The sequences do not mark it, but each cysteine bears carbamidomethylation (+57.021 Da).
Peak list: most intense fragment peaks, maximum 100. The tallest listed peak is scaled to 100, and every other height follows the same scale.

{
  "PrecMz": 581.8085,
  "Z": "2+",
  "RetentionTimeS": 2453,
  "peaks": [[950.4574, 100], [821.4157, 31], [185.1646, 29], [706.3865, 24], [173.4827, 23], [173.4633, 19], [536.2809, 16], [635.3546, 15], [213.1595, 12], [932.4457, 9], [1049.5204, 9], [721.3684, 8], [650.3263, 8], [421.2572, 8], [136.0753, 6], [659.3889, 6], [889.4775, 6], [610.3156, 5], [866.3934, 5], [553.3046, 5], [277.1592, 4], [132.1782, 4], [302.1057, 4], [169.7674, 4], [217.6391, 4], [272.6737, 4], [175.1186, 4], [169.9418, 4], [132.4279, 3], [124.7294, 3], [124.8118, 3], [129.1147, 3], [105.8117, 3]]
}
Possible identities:
1. LVEDAVDFVR | 0.99
Formula: C52H83N13O17
Calculated mass: 1161.6030 Da
Mass error: -0.5 ppm
Backbone bonds with an ion: 8 of 9
Protein's organism: Schizosaccharomyces japonicus
Measured neutral mass: 1161.602 Da
Residues whose order the peaks leave open: F8-V9
Ion assignments:
mz,ion
129.1147,immonium R
175.1186,y1
185.1646,a2
213.1595,b2
421.2572,y3
536.2809,y4
635.3546,y5
706.3865,y6
821.4157,y7
932.4457,y8-H2O
950.4574,y8
1049.5204,y9

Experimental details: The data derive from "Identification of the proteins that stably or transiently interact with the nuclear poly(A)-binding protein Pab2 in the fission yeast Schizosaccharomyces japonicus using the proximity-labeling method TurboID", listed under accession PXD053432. The sample originates from Schizosaccharomyces japonicus. Recorded for this sample: material: vegetative cells; genotype: Pab2-TurboID fusion; treatment: bait: Pab2-TurboID proximity labeling; extract: streptavidin enrichment of biotinylated proteins. Protease for the digest: trypsin. Mass spectrometer: Orbitrap Fusion. Fragmentation method: HCD.